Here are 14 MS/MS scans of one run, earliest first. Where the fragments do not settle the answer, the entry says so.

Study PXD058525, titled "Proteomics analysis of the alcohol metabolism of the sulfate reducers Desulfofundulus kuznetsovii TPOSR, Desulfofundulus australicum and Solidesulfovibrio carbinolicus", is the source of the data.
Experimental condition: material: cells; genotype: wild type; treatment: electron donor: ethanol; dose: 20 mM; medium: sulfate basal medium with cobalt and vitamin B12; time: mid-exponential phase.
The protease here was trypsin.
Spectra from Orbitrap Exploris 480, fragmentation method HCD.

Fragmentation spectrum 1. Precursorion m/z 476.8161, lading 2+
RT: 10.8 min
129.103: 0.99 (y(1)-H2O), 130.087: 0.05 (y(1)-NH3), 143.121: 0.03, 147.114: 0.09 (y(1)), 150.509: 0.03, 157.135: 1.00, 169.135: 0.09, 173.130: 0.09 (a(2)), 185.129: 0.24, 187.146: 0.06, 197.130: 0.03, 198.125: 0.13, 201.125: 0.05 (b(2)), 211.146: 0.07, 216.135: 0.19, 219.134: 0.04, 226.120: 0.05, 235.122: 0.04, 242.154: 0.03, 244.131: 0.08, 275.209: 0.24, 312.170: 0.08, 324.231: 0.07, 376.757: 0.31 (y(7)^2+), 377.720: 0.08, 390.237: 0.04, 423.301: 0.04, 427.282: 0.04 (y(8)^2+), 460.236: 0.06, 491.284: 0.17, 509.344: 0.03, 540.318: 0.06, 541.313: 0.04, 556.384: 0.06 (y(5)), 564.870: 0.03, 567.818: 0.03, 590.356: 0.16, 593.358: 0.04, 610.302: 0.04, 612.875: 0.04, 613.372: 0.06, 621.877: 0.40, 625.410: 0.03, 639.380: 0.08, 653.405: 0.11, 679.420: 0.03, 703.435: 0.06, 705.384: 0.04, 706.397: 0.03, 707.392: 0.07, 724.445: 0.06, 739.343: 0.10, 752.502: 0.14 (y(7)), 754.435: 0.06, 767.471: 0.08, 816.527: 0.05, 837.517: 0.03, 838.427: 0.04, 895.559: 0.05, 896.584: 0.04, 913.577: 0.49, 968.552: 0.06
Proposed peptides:
  VTPVLKAPK [90%]
Monoisotopic mass: 951.6117 Da
Source protein: Elongation factor G (C3Y92_19550, A0A4P6HPS9)

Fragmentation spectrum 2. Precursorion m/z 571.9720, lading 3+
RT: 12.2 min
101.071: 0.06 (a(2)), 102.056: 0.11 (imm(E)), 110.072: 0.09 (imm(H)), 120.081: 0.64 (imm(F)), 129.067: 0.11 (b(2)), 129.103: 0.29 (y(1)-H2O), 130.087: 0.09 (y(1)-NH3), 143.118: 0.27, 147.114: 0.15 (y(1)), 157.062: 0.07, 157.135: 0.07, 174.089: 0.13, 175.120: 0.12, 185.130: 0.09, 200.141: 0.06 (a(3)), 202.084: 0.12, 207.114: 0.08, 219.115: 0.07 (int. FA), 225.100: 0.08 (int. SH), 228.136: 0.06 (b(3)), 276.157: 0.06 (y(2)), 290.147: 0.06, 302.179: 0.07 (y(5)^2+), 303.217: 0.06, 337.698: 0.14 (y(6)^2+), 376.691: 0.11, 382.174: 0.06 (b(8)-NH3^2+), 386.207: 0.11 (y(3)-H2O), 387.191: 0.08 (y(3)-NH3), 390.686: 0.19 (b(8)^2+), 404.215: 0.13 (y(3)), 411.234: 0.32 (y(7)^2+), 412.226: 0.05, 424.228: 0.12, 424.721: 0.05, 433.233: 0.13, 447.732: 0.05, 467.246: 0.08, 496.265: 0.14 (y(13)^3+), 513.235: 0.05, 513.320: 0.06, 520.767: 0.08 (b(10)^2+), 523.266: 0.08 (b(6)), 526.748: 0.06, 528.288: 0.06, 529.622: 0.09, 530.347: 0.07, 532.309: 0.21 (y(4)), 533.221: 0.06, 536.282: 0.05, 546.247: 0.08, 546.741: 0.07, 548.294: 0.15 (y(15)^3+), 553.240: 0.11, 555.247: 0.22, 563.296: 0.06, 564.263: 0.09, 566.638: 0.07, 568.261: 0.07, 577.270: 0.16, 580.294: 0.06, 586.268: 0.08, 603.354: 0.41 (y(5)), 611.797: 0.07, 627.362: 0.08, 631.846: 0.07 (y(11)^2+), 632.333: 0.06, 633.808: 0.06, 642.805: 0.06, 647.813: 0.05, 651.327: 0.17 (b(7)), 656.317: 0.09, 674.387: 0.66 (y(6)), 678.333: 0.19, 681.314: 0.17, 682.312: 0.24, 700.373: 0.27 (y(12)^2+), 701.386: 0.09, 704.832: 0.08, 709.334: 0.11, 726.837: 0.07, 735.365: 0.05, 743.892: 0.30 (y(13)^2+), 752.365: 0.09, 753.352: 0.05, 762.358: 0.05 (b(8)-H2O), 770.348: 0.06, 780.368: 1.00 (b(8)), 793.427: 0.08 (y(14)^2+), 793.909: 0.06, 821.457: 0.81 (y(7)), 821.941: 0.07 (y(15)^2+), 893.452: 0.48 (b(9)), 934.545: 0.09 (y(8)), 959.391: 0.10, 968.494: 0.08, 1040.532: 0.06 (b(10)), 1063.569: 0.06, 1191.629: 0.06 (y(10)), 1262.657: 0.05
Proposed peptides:
  AGVSHAQEIFAAKQEK [99%]
Monoisotopic mass: 1712.8846 Da
Source protein: Uncharacterized protein (C3Y92_02960, A0A4P6HHK8)

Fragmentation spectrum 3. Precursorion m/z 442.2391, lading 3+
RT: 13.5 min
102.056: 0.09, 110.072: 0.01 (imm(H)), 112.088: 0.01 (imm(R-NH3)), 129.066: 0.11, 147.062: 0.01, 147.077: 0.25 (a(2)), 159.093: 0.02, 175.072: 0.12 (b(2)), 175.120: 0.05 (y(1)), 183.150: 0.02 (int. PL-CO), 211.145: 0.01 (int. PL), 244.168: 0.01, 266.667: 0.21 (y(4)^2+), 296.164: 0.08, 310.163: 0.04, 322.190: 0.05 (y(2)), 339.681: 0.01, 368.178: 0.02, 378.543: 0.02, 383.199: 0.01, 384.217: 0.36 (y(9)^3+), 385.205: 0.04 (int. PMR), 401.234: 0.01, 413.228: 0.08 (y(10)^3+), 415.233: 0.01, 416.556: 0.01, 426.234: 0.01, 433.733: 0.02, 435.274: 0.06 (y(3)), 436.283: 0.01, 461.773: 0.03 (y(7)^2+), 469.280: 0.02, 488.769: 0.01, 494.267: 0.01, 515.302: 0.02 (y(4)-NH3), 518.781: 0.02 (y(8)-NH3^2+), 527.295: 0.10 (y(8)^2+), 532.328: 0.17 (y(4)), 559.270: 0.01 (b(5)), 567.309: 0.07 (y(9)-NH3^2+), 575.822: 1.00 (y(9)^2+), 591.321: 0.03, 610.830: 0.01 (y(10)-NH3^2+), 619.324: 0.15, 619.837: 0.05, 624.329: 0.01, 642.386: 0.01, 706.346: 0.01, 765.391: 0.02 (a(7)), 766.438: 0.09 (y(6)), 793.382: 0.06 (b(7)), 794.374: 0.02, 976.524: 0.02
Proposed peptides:
  SSPMRPHPLFR [99%]
Monoisotopic mass: 1323.6870 Da
Source protein: CTP synthase (pyrG, A0A4P6HL46)

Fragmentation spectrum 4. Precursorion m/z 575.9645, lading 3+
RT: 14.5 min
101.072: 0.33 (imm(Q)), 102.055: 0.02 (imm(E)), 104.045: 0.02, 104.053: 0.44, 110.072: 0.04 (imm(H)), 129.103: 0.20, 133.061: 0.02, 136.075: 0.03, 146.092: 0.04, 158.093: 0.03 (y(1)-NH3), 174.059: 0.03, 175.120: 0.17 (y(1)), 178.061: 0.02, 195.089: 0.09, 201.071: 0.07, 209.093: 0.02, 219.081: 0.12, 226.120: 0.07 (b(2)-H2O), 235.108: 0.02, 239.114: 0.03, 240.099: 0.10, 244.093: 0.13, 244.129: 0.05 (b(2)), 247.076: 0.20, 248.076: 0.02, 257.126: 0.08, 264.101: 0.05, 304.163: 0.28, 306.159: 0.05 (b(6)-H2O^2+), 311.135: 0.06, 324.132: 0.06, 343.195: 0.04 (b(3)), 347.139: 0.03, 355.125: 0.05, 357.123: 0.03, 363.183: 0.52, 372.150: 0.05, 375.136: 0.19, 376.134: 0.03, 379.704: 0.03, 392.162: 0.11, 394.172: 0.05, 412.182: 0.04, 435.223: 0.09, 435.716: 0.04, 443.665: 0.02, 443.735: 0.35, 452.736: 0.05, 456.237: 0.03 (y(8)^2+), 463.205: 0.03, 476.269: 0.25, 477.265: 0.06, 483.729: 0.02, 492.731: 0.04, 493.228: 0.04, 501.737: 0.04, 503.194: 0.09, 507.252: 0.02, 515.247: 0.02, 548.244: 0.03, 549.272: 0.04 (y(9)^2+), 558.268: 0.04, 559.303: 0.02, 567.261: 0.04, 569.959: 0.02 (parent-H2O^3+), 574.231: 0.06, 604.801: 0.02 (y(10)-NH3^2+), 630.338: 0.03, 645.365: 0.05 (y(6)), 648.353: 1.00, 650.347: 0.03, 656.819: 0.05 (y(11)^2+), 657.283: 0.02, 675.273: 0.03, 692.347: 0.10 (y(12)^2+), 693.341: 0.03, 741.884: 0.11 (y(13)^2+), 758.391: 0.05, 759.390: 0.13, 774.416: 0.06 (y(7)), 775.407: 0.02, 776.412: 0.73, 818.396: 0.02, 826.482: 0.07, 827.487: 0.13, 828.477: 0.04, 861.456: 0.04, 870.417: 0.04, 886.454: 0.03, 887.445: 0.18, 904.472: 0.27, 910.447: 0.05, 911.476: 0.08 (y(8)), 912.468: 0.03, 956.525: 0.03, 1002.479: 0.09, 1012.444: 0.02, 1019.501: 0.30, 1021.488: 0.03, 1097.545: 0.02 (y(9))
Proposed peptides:
  DKVASQWHEATAQVR [90%]
Monoisotopic mass: 1724.8594 Da
Source protein: Acetoacetate decarboxylase (C3Y92_16395, A0A4P6HNS8)
Likely interfering peptide: MDQQATIGMR (2+, m/z 575.78): 247.08: b(2), 503.19: b(4), 574.23: b(5), 648.35: y(6), 675.27: b(6), 776.41: y(7)

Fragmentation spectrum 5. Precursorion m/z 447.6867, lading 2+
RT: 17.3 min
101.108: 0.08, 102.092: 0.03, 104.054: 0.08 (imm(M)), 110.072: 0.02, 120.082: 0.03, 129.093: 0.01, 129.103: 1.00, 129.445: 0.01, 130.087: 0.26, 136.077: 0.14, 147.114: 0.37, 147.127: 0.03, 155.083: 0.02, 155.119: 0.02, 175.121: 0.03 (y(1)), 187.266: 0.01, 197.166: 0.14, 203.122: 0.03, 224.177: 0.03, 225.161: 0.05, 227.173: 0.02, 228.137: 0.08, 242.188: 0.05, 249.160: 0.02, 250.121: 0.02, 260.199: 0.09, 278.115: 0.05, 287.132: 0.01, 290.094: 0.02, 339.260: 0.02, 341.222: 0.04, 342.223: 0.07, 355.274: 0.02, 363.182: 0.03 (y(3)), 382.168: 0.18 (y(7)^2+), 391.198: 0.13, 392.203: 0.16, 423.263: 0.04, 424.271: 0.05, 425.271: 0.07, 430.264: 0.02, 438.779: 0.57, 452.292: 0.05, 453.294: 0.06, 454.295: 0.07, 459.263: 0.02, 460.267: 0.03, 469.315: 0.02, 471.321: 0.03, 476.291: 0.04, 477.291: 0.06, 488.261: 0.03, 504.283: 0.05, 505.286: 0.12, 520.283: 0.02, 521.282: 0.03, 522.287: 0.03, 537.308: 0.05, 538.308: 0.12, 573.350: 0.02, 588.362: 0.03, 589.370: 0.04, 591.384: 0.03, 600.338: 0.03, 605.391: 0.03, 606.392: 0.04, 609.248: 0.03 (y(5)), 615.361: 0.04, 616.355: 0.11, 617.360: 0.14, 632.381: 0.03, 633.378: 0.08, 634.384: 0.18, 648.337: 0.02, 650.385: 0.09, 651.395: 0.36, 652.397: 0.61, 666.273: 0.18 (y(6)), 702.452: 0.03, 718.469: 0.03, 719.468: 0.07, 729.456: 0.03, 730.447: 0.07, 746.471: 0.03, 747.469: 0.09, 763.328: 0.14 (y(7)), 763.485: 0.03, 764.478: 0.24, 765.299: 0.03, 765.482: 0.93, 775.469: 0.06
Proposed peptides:
  MPGMDGMR [90%]
Monoisotopic mass: 893.3558 Da
Source protein: Sigma-54-dependent Fis family transcriptional regulator (C3Y92_09430, A0A4P6HJX1)

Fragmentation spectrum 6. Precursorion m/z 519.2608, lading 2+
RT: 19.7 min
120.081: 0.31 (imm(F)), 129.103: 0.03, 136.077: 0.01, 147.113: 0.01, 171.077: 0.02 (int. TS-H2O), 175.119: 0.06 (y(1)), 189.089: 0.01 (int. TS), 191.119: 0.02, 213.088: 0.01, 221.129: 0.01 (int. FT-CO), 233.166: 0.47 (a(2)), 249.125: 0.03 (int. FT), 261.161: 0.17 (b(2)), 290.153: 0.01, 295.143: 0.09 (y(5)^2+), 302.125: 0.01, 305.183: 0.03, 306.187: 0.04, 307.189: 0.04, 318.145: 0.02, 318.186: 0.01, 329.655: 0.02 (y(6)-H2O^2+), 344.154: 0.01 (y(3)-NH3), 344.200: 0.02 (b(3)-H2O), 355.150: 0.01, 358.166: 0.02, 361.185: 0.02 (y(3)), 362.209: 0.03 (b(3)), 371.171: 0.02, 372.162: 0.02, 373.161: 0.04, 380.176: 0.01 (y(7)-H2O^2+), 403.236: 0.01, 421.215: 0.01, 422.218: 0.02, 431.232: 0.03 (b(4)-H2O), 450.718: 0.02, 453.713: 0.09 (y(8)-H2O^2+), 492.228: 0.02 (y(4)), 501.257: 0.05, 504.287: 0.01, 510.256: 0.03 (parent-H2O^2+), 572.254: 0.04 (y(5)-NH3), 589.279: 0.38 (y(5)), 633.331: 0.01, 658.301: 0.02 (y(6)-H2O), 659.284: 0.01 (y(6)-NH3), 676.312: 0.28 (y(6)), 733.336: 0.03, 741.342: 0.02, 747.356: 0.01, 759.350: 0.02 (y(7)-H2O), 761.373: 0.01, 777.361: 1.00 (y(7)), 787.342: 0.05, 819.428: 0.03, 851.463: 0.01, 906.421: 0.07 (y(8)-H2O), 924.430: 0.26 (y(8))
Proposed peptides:
  IFTSPMGER [99%]
Monoisotopic mass: 1036.5012 Da
Source protein: MBL fold metallo-hydrolase (C3Y92_04040, A0A4P6HJ40)

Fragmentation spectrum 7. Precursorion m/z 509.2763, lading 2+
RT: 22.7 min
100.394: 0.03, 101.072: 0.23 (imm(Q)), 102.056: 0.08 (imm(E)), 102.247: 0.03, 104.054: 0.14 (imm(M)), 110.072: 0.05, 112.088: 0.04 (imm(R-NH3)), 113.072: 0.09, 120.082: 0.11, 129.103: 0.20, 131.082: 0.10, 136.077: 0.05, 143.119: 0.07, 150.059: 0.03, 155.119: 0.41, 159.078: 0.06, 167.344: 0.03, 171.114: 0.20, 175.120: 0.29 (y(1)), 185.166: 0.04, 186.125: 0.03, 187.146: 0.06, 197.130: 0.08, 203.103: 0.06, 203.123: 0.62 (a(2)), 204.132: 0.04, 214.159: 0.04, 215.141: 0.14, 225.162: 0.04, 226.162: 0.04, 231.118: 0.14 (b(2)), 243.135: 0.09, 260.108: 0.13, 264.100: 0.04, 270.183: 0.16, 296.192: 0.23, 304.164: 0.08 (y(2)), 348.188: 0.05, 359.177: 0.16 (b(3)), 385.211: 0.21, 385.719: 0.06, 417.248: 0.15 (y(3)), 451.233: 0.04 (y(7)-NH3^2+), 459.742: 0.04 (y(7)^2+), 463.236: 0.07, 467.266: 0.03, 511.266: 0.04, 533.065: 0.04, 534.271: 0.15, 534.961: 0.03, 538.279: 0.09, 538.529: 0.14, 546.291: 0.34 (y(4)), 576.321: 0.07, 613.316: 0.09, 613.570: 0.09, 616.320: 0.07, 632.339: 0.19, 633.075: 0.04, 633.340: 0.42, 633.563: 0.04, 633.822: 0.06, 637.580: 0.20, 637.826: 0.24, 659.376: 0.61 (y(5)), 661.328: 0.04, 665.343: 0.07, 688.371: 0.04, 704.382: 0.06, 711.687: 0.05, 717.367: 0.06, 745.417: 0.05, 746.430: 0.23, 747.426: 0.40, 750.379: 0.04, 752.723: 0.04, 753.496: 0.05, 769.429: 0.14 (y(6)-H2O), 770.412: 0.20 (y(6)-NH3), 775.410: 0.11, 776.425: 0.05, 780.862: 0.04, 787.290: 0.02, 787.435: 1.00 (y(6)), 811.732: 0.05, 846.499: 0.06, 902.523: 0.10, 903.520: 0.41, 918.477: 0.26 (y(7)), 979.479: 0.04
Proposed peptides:
  VMQLEIER [99%]
Monoisotopic mass: 1016.5325 Da
Source protein: Chaperone protein ClpB (clpB, A0A4P6HKD8)

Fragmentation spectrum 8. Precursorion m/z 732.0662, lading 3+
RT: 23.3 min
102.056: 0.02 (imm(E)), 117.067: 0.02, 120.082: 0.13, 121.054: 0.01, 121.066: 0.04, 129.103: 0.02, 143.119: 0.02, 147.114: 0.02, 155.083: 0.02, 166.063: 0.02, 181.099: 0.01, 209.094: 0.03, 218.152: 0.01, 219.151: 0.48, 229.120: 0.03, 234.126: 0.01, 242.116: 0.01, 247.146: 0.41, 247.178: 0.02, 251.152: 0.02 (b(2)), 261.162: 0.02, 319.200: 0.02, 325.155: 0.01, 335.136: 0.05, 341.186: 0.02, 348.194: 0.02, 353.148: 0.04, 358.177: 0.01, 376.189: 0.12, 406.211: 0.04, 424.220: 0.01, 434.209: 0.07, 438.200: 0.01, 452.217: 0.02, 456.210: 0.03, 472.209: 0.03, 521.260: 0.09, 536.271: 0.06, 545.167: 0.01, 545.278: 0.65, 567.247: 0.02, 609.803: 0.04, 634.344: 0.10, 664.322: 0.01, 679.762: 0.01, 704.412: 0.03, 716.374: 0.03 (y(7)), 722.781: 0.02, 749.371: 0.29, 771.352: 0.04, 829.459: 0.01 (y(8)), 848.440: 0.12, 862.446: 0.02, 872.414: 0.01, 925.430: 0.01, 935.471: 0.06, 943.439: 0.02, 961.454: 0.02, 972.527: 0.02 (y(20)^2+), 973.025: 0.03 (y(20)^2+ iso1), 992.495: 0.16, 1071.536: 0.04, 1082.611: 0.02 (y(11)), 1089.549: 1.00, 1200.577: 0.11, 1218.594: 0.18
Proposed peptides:
  IHPGAGHISLEPGVIGAEANVR [60%]
  TPGDTDLLHKIFRAMHTIK [5%]
Another sequence also explains some of the peaks.
Likely interfering peptide: FVEPGSVDLSDTAK (2+, m/z 732.87): 147.11: y(1), 218.15: y(2), 247.15: b(2), 319.20: y(3), 376.19: b(3), 521.26: y(5), 634.34: y(6), 749.37: y(7), 848.44: y(8), 935.47: y(9), 992.50: y(10), 1089.55: y(11), 1218.59: y(12)

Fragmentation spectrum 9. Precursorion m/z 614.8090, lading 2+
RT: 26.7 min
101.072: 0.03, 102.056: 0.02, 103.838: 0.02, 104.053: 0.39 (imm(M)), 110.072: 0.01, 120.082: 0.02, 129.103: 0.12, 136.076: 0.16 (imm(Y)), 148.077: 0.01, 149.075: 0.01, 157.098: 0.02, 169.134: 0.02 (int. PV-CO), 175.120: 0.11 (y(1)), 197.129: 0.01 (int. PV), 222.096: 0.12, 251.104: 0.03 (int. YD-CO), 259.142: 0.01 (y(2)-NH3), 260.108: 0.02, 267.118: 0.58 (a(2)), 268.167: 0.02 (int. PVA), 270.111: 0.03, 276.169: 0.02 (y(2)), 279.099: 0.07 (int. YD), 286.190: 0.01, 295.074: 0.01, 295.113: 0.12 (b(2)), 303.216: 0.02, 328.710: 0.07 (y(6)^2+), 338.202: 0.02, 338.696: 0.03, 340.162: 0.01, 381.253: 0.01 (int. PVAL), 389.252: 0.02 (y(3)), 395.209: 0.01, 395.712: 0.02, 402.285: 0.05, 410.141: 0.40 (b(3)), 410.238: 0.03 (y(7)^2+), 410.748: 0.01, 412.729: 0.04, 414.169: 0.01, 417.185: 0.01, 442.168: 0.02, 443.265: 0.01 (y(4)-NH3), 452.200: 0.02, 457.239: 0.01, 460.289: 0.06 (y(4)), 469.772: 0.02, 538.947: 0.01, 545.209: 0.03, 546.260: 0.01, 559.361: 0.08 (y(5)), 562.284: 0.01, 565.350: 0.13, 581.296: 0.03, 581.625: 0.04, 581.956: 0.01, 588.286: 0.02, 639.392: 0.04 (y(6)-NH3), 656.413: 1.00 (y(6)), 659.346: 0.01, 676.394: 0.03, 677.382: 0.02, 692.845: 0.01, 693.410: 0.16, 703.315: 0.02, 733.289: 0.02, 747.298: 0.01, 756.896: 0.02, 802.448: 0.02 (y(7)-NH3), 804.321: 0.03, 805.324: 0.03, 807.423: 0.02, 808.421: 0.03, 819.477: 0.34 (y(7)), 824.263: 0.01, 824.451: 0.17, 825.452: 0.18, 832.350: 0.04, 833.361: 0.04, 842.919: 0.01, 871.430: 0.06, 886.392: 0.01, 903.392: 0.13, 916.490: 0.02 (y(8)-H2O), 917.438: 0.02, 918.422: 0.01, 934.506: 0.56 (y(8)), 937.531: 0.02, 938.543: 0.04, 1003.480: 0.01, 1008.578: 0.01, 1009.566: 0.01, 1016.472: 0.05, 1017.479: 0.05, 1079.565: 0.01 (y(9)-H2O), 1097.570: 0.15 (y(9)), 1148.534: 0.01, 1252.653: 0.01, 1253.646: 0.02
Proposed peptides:
  MYDYPVALTR [99%]
Monoisotopic mass: 1227.5958 Da
Source protein: Uncharacterized protein (C3Y92_20560, A0A4P6HQR3)

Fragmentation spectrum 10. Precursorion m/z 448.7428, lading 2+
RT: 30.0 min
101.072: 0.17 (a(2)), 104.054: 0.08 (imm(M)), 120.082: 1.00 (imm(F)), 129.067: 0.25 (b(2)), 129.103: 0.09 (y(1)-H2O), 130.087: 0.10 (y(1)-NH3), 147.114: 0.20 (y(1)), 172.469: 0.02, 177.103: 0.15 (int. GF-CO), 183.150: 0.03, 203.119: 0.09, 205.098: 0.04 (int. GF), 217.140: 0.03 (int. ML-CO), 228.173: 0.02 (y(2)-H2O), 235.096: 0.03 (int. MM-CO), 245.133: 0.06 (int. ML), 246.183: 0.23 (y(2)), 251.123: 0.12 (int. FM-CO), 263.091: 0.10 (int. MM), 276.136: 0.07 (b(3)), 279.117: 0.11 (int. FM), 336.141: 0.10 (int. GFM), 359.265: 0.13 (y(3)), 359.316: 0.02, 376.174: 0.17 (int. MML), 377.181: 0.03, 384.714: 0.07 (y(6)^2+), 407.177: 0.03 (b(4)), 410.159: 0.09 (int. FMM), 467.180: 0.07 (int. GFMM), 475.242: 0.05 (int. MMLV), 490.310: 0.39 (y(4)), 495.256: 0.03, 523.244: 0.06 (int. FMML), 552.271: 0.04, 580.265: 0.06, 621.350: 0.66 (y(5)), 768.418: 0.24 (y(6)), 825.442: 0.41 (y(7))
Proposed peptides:
  AGFMMLVK [99%]
Monoisotopic mass: 895.4660 Da
Source protein: Uncharacterized protein (C3Y92_04220, A0A4P6HYR1)

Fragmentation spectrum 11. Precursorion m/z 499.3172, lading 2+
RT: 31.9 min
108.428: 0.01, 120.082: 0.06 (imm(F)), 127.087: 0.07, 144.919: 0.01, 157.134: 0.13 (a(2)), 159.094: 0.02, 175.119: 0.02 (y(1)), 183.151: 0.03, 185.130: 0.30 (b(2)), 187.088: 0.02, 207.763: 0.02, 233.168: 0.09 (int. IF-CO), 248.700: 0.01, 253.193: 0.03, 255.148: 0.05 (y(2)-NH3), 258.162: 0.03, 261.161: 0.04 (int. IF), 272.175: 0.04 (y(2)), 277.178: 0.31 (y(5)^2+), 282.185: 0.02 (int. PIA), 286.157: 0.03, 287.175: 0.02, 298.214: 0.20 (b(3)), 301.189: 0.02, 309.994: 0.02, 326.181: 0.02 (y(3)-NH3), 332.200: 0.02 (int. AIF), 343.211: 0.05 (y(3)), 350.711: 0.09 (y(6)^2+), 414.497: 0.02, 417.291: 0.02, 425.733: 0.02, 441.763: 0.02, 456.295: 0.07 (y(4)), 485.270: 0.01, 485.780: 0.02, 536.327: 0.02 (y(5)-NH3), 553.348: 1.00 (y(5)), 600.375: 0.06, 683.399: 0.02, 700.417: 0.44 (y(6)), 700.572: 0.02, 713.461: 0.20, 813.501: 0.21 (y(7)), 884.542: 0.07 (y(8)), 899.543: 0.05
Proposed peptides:
  LAIFPIAPR [99%]
Monoisotopic mass: 996.6120 Da
Source protein: CBS domain-containing protein (C3Y92_00650, A0A4P6HH76)
Likely interfering peptide: VWLVSLGPK (2+, m/z 499.81): 286.16: b(2), 301.19: y(3), 600.38: y(6), 713.46: y(7), 899.54: y(8)

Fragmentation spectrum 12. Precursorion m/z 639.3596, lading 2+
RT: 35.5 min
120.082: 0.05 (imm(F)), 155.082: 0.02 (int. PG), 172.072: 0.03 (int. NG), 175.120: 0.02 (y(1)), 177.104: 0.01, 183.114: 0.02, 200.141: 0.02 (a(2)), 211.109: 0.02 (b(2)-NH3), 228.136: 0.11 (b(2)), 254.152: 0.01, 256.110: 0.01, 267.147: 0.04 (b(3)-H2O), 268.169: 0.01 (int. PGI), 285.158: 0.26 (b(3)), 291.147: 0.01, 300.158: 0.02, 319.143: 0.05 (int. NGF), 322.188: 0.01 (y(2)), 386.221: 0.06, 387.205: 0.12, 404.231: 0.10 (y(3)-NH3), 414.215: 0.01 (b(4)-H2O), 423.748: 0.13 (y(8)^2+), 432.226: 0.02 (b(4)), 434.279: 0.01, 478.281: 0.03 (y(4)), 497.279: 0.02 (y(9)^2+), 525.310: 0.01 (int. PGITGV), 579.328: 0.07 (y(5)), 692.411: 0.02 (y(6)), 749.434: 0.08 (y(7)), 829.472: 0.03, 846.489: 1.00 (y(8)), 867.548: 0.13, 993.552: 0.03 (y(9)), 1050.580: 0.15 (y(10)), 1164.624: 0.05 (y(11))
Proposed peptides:
  INGFPGITGVFR [99%]
Monoisotopic mass: 1276.6928 Da
Source protein: ABC transporter substrate-binding protein (C3Y92_04315, A0A4P6HIW7)

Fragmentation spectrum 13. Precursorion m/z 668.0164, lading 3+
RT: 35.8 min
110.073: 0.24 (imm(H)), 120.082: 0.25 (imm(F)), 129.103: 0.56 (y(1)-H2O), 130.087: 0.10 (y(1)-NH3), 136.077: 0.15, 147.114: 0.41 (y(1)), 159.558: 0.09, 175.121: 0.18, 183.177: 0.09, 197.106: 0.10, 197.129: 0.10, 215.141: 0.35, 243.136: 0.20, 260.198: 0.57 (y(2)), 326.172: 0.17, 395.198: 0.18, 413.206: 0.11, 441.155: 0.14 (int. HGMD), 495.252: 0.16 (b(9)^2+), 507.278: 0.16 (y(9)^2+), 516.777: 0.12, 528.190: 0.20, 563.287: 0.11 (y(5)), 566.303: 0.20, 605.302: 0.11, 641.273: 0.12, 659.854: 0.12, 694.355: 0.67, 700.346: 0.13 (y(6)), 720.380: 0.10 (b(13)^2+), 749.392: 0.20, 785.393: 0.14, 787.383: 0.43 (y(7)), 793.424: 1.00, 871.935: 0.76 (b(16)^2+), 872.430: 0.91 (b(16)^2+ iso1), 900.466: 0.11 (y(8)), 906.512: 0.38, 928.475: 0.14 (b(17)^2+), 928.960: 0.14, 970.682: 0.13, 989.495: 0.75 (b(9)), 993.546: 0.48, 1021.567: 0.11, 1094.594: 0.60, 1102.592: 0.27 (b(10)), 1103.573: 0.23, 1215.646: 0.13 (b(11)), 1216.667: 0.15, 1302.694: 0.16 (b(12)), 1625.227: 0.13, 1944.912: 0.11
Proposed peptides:
  FSIRPAMADLLSHGMDLK [90%]
Monoisotopic mass: 2001.0176 Da
Source protein: DUF1490 domain-containing protein (C3Y92_13000, A0A4P6HLL9)
Likely interfering peptide: ELTSLVQDYLR (2+, m/z 668.86): 175.12: y(1), 243.14: b(2), 694.36: y(5), 793.42: y(6), 906.51: y(7), 993.55: y(8), 1094.59: y(9)

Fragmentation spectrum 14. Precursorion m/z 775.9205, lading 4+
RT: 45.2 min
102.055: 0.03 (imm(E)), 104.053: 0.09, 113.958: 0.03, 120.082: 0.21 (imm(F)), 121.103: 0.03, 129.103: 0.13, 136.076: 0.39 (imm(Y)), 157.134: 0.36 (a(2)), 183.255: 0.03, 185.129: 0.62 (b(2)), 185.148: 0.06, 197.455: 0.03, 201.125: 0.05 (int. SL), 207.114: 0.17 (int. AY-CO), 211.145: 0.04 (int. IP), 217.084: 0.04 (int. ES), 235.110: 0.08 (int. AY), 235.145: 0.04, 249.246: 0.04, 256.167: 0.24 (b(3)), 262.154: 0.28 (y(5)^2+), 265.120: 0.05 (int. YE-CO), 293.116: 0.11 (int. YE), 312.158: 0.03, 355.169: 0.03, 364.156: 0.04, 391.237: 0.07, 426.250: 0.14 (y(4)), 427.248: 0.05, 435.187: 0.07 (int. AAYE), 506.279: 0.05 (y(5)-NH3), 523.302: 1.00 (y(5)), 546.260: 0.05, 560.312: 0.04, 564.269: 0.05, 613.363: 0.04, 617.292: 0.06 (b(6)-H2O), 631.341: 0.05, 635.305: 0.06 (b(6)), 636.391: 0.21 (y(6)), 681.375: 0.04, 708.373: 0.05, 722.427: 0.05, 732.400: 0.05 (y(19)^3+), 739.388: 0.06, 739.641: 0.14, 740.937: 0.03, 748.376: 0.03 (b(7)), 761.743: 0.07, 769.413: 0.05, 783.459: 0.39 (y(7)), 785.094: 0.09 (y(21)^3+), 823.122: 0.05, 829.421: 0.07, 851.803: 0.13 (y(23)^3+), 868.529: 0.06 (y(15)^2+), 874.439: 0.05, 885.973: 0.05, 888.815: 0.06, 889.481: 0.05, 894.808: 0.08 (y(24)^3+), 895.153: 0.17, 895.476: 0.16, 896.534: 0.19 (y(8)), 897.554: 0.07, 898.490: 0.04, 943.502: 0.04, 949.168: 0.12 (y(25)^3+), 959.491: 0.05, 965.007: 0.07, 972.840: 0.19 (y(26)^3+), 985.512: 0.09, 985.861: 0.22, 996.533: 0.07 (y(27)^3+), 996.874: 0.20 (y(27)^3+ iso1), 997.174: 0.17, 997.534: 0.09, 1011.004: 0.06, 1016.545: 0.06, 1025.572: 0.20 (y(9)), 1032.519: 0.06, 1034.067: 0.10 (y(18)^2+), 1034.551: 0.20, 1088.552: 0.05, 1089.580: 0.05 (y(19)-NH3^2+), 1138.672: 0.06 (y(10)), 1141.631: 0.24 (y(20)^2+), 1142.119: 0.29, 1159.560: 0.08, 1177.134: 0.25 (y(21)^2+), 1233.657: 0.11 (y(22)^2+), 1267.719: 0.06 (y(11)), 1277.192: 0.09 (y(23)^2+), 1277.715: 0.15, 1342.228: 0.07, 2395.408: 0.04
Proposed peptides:
  IAAYESLASQESDRLAKELEIFIPPGPR [99%]
Monoisotopic mass: 3099.6241 Da
Source protein: Energy-dependent translational throttle protein EttA (ettA, A0A4P6I299)